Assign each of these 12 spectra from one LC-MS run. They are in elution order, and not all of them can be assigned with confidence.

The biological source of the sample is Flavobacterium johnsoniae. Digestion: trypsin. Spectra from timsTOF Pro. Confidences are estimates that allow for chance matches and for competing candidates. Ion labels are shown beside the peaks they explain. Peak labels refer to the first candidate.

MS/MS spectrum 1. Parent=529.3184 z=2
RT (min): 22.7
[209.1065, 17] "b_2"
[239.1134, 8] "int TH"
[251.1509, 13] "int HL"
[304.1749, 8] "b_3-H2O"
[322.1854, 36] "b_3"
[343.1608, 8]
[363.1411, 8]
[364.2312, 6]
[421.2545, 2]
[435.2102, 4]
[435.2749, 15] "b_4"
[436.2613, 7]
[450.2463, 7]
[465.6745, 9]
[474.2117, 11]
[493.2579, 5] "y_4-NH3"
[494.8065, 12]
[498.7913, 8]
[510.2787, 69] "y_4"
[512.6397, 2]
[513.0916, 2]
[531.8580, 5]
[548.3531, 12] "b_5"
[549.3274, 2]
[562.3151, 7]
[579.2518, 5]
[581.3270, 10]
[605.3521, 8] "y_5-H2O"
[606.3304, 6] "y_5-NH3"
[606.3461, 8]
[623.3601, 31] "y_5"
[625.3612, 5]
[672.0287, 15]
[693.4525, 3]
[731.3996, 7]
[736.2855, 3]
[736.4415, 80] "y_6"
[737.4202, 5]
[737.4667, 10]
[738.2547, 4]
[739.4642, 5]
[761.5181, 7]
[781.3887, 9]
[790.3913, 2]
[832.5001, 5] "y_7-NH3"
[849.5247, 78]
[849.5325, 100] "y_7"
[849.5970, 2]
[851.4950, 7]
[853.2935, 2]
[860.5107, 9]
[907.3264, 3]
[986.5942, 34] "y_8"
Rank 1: AHLILPTHR (confidence 0.99)

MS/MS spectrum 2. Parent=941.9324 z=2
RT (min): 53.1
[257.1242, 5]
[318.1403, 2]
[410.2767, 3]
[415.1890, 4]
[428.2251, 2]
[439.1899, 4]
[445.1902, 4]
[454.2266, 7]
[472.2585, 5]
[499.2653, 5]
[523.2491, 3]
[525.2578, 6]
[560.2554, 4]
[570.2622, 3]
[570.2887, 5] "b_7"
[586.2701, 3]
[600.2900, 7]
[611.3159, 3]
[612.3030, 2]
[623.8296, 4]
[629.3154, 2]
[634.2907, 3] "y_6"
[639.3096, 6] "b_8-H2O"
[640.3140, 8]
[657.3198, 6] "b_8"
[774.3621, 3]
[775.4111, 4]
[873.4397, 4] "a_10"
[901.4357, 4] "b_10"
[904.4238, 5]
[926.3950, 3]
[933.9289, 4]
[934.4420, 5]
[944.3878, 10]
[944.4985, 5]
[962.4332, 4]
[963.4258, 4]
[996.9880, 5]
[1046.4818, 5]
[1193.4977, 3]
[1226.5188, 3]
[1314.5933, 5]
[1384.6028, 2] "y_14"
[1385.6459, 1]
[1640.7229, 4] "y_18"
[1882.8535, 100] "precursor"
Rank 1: LEGGAAASPFGSGFGDNNSK (confidence 0.90)

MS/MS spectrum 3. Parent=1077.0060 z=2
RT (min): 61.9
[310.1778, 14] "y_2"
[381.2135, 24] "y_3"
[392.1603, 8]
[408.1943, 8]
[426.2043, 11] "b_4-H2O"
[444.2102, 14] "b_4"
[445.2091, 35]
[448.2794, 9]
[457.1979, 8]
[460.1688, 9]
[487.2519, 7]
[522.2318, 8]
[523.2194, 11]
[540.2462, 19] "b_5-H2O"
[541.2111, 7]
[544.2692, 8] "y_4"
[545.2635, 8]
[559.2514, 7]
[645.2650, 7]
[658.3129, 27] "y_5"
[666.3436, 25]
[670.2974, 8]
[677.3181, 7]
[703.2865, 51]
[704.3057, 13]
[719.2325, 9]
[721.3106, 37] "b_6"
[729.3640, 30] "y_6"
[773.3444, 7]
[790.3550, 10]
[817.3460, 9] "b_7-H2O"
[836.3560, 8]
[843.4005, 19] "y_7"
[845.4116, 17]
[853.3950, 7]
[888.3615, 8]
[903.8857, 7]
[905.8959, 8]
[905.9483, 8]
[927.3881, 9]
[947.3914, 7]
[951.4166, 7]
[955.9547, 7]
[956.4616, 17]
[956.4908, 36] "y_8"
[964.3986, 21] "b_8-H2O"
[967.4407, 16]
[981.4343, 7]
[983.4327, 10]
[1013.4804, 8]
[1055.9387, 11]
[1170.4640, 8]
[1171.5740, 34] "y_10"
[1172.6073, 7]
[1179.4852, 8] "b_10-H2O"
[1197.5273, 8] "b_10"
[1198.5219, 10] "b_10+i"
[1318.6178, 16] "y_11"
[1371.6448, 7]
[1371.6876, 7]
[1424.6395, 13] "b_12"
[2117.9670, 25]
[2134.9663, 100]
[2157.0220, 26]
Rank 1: ENVTNYNFSQLNANYAYK (confidence 0.99)

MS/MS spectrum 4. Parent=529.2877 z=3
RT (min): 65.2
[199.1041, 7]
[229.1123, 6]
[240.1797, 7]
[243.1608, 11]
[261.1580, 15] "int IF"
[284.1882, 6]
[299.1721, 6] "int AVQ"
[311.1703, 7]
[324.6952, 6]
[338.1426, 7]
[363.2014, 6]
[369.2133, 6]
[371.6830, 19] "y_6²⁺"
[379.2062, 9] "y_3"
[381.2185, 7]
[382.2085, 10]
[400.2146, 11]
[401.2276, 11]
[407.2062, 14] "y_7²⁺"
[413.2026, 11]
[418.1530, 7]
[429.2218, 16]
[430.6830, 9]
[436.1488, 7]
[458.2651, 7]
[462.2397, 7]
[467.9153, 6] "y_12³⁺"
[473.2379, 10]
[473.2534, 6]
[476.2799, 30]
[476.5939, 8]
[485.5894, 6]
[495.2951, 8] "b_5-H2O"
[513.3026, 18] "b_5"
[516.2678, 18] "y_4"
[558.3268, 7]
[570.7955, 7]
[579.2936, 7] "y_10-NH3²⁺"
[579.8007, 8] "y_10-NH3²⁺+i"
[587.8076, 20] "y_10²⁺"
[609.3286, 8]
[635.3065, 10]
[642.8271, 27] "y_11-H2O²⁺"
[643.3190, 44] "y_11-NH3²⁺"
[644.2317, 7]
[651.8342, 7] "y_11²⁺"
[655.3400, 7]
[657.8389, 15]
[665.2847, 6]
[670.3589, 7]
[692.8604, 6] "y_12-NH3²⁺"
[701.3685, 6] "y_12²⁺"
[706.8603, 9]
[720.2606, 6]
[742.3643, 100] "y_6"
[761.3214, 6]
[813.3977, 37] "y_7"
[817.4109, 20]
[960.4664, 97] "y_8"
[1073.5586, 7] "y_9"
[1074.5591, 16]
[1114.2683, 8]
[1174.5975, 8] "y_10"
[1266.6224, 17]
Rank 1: IAVQTIFAPEHGFR (confidence 0.95)

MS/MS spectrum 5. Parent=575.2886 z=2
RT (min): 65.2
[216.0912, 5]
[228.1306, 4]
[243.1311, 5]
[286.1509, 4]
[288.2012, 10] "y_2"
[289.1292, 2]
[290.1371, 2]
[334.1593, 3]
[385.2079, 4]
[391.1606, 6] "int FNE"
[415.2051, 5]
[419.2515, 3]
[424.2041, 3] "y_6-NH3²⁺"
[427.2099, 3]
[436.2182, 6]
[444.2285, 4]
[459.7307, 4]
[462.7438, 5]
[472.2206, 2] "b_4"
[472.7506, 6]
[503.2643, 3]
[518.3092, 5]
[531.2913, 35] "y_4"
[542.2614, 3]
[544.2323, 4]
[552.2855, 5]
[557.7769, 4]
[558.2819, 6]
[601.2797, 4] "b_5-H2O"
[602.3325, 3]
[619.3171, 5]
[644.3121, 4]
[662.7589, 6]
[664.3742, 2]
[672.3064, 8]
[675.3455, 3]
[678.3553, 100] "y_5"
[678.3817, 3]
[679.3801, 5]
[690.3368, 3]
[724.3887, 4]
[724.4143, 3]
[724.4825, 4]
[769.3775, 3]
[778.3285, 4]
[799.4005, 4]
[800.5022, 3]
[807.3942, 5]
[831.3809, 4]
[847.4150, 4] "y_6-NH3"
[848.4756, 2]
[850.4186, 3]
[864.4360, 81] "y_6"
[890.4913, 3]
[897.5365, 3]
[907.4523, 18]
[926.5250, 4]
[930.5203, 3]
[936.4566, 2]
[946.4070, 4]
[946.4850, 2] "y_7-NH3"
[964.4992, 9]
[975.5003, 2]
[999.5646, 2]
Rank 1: GEVWFNELR (confidence 0.99)

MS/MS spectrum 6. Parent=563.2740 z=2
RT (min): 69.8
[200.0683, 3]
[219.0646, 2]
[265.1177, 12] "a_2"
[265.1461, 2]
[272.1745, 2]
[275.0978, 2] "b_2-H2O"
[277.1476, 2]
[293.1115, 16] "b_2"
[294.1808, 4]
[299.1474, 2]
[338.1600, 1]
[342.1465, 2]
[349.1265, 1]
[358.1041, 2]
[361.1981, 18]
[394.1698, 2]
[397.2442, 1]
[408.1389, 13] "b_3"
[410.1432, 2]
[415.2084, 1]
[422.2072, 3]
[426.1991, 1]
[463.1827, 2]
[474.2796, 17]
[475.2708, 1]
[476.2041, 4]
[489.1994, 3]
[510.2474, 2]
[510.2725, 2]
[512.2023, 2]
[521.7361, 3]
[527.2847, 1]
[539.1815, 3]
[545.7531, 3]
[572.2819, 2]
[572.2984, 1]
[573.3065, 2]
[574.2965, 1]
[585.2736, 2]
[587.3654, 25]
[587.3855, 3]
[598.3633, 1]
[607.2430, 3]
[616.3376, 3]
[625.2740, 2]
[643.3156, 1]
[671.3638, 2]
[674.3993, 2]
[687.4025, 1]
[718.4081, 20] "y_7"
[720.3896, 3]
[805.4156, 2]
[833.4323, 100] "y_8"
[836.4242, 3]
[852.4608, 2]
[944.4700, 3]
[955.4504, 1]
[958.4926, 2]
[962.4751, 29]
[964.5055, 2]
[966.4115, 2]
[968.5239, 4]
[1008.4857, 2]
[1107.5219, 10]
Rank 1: EYDNTIVGSK (confidence 0.40); else YEDNTIVGSK (confidence 0.10)

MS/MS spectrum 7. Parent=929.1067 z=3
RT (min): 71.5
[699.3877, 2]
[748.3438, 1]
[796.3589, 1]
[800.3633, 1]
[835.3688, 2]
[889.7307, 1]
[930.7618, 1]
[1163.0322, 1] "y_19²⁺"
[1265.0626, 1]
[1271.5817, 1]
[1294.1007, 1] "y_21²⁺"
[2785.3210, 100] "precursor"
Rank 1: VVFDKGEDKVYGMNENFDYFQIK (confidence 0.60)

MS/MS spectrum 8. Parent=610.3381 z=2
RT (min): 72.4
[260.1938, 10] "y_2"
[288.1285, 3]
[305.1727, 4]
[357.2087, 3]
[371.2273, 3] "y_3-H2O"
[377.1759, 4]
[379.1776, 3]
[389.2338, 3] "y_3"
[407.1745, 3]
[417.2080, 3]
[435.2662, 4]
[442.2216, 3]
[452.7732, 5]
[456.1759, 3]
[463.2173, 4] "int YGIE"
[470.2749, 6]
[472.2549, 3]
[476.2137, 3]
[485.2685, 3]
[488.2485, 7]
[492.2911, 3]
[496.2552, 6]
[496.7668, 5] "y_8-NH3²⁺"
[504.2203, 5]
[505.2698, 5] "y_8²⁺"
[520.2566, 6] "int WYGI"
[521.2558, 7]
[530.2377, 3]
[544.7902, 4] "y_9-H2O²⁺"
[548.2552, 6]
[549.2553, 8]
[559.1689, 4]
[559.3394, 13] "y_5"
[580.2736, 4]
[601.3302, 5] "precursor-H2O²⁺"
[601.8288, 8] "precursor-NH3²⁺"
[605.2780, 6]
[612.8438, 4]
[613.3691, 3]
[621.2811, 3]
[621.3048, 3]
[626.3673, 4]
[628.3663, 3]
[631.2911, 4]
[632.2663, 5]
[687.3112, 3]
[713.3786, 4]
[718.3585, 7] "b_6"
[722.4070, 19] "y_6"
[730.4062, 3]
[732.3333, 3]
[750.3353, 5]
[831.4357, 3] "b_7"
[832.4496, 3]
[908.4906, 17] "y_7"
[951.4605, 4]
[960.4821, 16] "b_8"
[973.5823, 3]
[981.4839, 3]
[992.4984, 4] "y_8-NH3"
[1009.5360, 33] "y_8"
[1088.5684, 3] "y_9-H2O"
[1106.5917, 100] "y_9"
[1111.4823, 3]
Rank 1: IPTWYGIEIK (confidence 0.99)

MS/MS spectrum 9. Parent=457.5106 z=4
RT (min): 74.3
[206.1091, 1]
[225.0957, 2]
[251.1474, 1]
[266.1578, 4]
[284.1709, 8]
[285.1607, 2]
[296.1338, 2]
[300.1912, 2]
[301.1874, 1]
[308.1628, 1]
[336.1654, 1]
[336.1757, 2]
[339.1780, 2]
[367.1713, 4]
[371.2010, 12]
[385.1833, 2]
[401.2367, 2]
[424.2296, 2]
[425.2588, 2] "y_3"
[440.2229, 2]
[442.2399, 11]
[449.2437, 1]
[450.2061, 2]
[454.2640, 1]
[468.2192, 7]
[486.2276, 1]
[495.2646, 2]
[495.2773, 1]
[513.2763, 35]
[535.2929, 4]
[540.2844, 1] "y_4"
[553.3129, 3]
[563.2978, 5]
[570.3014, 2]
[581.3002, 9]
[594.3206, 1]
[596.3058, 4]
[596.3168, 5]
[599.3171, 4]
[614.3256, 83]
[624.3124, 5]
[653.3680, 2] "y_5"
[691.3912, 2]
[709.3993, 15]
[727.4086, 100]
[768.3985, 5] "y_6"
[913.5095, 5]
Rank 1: AIHILNNLAVDLDHLR (confidence 0.90)

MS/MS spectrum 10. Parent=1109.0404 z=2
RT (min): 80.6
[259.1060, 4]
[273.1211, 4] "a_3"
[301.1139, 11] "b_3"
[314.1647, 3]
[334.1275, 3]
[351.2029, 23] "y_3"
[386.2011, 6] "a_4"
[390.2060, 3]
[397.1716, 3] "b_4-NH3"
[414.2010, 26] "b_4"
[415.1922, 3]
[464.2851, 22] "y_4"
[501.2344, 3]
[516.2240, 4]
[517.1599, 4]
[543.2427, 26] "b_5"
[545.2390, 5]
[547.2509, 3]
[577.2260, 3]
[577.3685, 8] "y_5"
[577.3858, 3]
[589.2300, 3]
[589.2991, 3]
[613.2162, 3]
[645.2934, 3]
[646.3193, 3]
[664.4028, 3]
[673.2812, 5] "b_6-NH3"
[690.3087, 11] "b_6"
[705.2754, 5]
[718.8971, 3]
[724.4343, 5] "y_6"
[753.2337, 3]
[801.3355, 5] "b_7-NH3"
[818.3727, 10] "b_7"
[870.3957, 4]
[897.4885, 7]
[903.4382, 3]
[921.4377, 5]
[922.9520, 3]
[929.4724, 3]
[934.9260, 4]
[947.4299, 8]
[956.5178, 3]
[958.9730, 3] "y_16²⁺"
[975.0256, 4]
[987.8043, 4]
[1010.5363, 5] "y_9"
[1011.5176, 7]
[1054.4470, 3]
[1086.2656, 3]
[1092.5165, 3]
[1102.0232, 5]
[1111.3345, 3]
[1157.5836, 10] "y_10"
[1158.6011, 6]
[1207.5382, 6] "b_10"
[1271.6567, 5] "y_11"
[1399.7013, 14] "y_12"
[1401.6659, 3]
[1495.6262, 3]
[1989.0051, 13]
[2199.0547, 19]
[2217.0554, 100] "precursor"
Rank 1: DNAIEFQQNFNGDFLLFGK (confidence 0.99)

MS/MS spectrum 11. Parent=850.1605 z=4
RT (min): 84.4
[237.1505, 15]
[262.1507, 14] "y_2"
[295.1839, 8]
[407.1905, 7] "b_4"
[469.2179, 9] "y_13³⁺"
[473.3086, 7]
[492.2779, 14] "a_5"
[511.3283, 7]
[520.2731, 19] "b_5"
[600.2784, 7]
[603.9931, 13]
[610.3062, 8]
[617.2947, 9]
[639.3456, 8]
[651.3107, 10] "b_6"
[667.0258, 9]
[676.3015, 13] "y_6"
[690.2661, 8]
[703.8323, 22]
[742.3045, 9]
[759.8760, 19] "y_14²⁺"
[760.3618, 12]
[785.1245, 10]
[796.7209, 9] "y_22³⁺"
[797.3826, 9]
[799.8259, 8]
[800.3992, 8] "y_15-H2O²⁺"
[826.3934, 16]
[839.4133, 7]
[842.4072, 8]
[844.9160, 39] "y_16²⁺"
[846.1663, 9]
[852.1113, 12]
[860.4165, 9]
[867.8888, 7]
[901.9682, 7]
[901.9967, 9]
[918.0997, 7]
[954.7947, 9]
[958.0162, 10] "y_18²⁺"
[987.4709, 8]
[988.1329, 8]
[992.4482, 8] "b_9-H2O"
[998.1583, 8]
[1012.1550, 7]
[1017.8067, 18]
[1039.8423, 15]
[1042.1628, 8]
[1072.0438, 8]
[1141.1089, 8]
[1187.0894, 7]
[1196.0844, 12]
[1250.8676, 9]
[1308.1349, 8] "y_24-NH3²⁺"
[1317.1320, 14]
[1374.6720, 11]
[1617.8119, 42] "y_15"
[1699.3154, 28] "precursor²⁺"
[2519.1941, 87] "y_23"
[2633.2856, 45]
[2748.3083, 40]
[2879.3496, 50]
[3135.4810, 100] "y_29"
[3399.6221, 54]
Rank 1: VYSGLMDIMDDNELLAVIGHEIGHVANNDSR (confidence 0.90)

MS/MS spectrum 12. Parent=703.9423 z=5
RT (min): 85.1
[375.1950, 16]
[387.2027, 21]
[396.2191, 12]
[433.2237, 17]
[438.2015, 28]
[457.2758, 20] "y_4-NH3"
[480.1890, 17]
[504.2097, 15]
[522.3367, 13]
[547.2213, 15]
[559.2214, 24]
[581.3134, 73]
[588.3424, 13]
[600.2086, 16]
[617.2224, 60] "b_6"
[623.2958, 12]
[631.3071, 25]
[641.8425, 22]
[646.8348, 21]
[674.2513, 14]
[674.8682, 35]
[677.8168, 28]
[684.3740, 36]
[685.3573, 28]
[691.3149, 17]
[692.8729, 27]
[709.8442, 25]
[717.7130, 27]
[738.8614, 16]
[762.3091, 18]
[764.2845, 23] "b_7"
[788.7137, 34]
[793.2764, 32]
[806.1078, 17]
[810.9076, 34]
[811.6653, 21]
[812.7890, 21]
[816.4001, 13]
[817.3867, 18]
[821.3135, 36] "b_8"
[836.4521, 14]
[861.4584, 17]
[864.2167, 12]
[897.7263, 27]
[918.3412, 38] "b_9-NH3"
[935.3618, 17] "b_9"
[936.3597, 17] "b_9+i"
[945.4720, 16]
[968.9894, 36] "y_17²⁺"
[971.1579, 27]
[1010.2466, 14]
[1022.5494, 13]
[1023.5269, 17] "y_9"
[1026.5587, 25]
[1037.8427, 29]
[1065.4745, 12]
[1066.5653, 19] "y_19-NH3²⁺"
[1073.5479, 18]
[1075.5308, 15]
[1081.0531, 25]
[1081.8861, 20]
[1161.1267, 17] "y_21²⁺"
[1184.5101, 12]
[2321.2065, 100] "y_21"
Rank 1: MGSPEDFGNFITAVIHEGSFDKLASYIDQAKK (confidence 0.60)